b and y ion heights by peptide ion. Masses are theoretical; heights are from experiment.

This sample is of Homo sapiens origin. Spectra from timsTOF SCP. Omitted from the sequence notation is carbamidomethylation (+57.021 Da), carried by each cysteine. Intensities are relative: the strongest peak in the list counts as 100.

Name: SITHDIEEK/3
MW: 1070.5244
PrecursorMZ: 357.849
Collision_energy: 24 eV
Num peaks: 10
201.123 24 b(2)
276.155 28 y(2)
385.688 45 y(6)++
405.198 27 y(3)
436.211 33 y(7)++
439.230 32 b(4)
518.282 25 y(4)
554.257 29 b(5)
633.309 100 y(5)
770.368 37 y(6)

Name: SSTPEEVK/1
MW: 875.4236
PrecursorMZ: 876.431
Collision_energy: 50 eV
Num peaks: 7
375.224 18 y(3)
502.214 100 b(5)
504.266 71 y(4)
601.319 77 y(5)
631.257 77 b(6)
702.367 40 y(6)
730.325 61 b(7)

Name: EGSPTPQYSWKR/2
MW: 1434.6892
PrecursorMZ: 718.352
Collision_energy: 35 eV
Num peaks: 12
274.103 67 b(3)
371.156 56 b(4)
472.204 28 b(5)
489.293 52 y(3)
576.325 60 y(4)
697.315 18 b(7)
739.389 100 y(5)
867.447 40 y(6)
964.500 60 y(7)
1065.548 41 y(8)
1162.600 91 y(9)
1249.632 18 y(10)

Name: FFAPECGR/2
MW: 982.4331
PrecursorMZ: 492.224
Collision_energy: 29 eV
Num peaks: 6
295.144 24 b(2)
392.171 32 y(3)
521.214 17 y(4)
618.266 100 y(5)
689.304 44 y(6)
836.372 14 y(7)

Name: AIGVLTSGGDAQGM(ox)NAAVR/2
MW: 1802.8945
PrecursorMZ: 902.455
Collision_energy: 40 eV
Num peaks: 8
242.150 77 b(3)
341.218 52 b(4)
555.350 57 b(6)
642.382 100 b(7)
862.420 46 y(8)
871.452 51 b(10)
933.457 24 y(9)
1070.548 72 b(12)